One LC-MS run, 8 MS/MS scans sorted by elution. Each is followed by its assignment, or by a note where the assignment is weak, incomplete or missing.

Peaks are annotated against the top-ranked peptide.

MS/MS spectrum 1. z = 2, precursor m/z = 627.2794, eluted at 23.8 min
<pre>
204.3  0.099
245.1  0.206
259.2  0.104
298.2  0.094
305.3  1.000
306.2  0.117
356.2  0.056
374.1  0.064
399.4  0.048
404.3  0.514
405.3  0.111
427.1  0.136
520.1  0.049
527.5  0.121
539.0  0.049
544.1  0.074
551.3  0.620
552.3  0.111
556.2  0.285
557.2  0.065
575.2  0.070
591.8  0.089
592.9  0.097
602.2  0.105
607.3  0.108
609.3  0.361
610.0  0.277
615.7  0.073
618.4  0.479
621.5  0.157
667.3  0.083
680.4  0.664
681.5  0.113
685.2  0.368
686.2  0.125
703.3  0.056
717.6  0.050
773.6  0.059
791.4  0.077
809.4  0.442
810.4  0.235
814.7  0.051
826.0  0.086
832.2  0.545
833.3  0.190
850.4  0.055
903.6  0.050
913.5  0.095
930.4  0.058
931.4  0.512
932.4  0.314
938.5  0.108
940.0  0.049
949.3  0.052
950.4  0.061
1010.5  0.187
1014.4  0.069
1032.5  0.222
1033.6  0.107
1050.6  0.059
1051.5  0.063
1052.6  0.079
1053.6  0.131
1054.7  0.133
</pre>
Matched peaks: y2 (204.3), y3 (305.3), y4 (404.3), y5 (551.3), y6 (680.4), y7 (809.4), y8 (938.5), y9 (1053.6), y9 2+ (527.5), b6 (703.3), b7 (850.4), b8 (949.3), b9 (1050.6), y7-H2O (791.4), b3-H2O (298.2), b4-H2O (427.1), b5-H2O (556.2), b6-H2O (685.2), b8-H2O (931.4), b9-H2O (1032.5), prec-H2O 2+ (618.4), y4 13C (405.3), y5 13C (552.3), b5-H2O 13C (557.2), y6 13C (681.5), b6-H2O 13C (686.2), y7 13C (810.4), b8-H2O 13C (932.4), b9-H2O 13C (1033.6)
Likeliest peptide: EADEEEFVTGK
Chance of being right: 99%

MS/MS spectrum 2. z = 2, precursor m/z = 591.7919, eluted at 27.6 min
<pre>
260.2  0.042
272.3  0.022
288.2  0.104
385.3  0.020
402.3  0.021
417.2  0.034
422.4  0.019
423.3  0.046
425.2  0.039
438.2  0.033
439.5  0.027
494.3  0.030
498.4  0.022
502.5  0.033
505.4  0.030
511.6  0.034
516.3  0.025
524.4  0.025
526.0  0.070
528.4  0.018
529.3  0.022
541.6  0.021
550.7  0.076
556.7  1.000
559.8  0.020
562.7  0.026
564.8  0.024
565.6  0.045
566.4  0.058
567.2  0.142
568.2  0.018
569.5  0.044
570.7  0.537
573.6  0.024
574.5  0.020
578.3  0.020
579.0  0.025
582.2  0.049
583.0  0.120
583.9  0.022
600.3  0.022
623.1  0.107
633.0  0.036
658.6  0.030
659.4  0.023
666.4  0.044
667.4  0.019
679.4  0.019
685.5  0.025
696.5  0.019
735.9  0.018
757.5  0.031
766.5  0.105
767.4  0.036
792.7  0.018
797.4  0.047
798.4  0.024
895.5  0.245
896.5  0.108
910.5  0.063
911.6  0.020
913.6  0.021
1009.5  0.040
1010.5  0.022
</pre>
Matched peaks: y4 (438.2), y5 (566.4), y7 (766.5), y8 (895.5), b2 (288.2), b3 (417.2), a2 (260.2), prec-H2O 2+ (583.0), y7 13C (767.4), y8 13C (896.5)
Likeliest peptide: TWESIQSFGK
Chance of being right: 90%

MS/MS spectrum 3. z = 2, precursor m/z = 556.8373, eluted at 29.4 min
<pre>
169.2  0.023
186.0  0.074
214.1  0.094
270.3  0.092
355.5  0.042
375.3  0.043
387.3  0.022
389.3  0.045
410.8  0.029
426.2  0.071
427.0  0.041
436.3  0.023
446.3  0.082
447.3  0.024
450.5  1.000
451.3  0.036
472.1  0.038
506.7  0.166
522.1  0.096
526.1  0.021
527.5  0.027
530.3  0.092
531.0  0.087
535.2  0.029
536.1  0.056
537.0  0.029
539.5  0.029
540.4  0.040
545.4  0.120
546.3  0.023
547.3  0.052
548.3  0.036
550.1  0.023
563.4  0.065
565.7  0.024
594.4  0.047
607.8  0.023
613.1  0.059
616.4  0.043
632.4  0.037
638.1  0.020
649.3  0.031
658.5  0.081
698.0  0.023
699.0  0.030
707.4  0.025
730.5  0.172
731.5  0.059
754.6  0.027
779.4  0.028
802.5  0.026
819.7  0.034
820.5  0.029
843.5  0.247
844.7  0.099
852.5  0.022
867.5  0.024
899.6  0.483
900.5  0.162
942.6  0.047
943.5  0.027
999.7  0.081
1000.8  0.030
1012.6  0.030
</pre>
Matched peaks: y3 (389.3), y5 (616.4), y6 (730.5), y7 (843.5), y8 (942.6), y9 (999.7), b3 (270.3), b6-NH3 (594.4), b7-NH3 (707.4), b8-H2O (819.7), y6 13C (731.5), y7 13C (844.7), y8 13C (943.5), y9 13C (1000.8)
Likeliest peptide: IGVINNLLEK
Chance of being right: 90%

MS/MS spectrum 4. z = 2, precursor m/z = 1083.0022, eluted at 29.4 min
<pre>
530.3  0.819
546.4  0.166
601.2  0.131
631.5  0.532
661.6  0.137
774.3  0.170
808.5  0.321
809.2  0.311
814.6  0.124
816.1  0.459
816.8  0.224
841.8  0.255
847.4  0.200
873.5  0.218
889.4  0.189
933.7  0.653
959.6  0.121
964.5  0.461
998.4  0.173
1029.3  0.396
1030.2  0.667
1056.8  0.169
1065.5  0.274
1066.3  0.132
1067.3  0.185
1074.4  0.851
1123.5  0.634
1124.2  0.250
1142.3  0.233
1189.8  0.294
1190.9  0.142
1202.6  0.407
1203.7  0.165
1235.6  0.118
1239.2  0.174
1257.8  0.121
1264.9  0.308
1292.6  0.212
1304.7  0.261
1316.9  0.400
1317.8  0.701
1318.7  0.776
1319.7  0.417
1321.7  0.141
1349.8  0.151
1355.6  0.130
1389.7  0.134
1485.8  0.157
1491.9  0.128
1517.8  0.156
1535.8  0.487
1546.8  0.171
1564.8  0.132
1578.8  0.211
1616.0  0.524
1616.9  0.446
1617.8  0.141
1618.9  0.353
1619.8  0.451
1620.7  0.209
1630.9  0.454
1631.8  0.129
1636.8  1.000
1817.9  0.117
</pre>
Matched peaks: y6 (546.4), y7 (661.6), y9 (889.4), y12 (1189.8), y13 (1304.7), y15 (1546.8), y18 2+ (933.7), b13 (1389.7), b15 (1619.8), b6-H2O (601.2), y12 13C (1190.9), b15 13C (1620.7)
Likeliest peptide: GIEFGDLEDDGKLDDATAAGR
Chance of being right: 90%

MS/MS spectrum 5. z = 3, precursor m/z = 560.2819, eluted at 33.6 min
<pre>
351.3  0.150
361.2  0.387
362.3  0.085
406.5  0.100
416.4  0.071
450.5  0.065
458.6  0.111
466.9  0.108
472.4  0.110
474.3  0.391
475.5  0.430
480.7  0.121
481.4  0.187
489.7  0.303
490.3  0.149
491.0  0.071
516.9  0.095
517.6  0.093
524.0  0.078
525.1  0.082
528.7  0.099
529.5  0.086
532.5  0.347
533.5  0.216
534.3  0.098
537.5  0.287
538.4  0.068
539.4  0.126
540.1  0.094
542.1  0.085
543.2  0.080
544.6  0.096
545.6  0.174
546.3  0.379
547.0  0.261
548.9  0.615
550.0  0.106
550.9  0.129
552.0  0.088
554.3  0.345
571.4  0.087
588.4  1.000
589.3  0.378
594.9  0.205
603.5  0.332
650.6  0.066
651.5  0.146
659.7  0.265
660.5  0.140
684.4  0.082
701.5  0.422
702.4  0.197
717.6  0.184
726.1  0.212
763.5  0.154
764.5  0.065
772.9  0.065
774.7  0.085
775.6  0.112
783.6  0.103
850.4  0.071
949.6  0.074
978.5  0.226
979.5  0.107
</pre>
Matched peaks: y4 (474.3), y6 (684.4), y8 (978.5), y8 2+ (489.7), b6 (701.5), b9 2+ (547.0), b10 2+ (603.5), b6 13C (702.4), y8 13C (979.5)
Likeliest peptide: QVPSC(cam)EFFPIEAVR
Chance of being right: 55%

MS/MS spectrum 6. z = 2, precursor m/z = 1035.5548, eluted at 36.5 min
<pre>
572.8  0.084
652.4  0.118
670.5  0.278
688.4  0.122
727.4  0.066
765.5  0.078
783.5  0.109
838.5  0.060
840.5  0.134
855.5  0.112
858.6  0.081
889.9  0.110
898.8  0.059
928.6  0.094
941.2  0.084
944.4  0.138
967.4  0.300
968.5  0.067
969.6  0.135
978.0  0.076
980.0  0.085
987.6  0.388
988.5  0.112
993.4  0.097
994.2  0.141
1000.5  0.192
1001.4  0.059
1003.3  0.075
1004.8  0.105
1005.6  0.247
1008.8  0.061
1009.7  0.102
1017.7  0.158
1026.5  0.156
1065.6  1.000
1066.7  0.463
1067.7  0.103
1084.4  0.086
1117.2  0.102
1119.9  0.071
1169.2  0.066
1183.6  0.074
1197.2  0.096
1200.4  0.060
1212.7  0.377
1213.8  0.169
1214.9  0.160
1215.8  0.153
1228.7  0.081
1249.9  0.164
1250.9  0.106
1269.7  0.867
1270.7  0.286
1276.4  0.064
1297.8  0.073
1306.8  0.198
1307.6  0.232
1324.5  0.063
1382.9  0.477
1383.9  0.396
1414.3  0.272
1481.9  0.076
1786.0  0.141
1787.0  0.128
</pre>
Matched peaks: y8 (855.5), y10 (1065.6), y11 (1212.7), y12 (1269.7), y13 (1382.9), y14 (1481.9), y17 2+ (928.6), b6 (688.4), b8 (858.6), b9 (1005.6), b11 (1215.8), y8-NH3 (838.5), b6-H2O (670.5), b7-H2O (783.5), b8-H2O (840.5), b9-H2O (987.6), prec-H2O 2+ (1026.5), b9-H2O 13C (988.5), y10 13C (1066.7), y11 13C (1213.8), y12 13C (1270.7), y13 13C (1383.9)
Likeliest peptide: LTIC(cam)TVIGFPLGYNTTATK
Chance of being right: 90%

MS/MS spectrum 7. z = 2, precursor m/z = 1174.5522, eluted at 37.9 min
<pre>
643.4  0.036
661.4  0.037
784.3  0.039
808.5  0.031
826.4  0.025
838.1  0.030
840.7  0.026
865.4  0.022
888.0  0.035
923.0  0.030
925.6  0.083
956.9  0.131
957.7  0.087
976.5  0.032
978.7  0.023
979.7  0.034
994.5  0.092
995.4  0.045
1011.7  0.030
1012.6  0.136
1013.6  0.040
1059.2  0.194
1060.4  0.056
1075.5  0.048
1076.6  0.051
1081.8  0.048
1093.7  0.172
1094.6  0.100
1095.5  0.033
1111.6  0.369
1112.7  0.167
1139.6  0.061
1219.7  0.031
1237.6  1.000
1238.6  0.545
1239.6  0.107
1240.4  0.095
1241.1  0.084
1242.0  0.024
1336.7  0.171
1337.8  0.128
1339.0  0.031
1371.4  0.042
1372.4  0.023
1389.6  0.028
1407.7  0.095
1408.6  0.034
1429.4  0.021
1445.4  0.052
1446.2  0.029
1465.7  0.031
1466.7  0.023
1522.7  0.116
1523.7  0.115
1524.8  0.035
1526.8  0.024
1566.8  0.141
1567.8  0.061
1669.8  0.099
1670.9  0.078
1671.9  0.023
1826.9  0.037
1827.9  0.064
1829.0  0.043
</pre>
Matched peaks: y11 (1237.6), y12 (1336.7), y13 (1465.7), y14 (1522.7), y15 (1669.8), b7 (826.4), b9 (1012.6), b10 (1111.6), y11-H2O (1219.7), b6-H2O (661.4), b7-H2O (808.5), b8-H2O (865.4), b10-H2O (1093.7), b9-H2O or y9-NH3 (994.5), b9 13C (1013.6), b10-H2O 13C (1094.6), b10 13C (1112.7), y11 13C (1238.6), y12 13C (1337.8), y13 13C (1466.7), y14 13C (1523.7), y15 13C (1670.9)
Likeliest peptide: SVYESIFGEVPEGMDDYAVLK
Chance of being right: 90%

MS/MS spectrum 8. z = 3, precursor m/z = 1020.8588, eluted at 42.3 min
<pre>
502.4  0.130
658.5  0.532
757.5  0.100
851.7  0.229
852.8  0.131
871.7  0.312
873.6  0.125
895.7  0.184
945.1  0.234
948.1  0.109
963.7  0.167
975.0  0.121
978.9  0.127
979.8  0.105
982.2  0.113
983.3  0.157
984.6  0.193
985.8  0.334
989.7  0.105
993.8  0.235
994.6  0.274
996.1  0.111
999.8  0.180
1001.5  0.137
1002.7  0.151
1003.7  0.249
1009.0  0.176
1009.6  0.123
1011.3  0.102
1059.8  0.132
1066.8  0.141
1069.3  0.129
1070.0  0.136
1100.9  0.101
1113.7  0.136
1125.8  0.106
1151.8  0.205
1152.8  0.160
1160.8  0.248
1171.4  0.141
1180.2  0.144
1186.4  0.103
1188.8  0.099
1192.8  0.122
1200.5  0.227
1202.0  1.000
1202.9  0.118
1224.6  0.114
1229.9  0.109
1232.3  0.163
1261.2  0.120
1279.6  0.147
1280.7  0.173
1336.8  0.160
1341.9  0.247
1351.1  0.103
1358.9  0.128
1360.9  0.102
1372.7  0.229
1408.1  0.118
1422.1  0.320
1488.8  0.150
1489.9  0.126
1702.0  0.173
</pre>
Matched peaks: y6 (502.4), y8 (658.5), y9 (757.5), y10 (871.7), y11 (984.6), y14 (1358.9), y20 2+ (1009.6), b11 (1113.7), b13 (1341.9), b14 (1488.8), b16 (1702.0), b22 2+ (1202.0), b26 2+ (1336.8), b27 2+ (1372.7), b28 2+ (1422.1), b22-H2O 2+ (1192.8), b14 13C (1489.9)
Likeliest peptide: VNAALC(cam)TQALADLFNVDC(cam)VINVGVGGAVAK selected as M+1
Chance of being right: 90%

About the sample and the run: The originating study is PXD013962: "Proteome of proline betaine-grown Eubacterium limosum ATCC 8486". organism=Eubacterium limosum. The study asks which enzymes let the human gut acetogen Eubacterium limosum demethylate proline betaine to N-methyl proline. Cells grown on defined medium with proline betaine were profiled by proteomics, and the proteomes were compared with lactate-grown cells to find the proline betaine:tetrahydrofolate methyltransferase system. The sample: strain: ATCC 8486; material: cells; medium: defined medium with 50 mM proline betaine; treatment: growth substrate proline betaine. Digested with trypsin. Run on Orbitrap Fusion. The fragment scans are low resolution (about ±0.5 m/z).